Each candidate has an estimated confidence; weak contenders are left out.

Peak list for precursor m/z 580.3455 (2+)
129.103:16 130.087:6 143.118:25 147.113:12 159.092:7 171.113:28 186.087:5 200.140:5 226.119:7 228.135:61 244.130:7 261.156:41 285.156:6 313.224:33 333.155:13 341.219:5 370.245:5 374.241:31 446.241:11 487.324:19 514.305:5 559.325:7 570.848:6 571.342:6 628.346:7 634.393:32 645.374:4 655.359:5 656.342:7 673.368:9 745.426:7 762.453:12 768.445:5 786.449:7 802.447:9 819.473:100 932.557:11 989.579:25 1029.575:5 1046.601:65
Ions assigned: y1 (147.113) | y2 (261.156) | y3 (374.241) | y4 (487.324) | y5 (634.393) | y6 (762.453) | y7 (819.473) | y8 (932.557) | y9 (989.579) | y10 (1046.601) | b2 (171.113) | b3 (228.135) | b4 (341.219) | b7 (673.368) | b8 (786.449) | y1-H2O (129.103) | y1-NH3 (130.087) | y2-NH3 (244.130) | y6-NH3 (745.426) | y7-NH3 (802.447) | y10-NH3 (1029.575) | b7-H2O (655.359) | b7-NH3 (656.342) | b8-H2O (768.445) | a2 (143.118) | a3 (200.140) | a4 (313.224) | a7 (645.374) | prec-H2O^2 (571.342) | internal GQ (186.087) | internal GGLG (285.156) | internal GQF (333.155) | internal LGQF (446.241)
Likeliest peptide: LGGLGQFLLNK [very strong]
Mods: none
Calculated monoisotopic mass: 1158.6761 Da
Bonds covered: 10 of 10
Order not fixed by the main ion series: none

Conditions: Species sampled: Moorella thermoacetica ATCC 39073. The sample: strain: ATCC 39073. The protein sample was treated with trypsin for digestion. The instrument in this experiment was Orbitrap Fusion Lumos; ions were fragmented by HCD.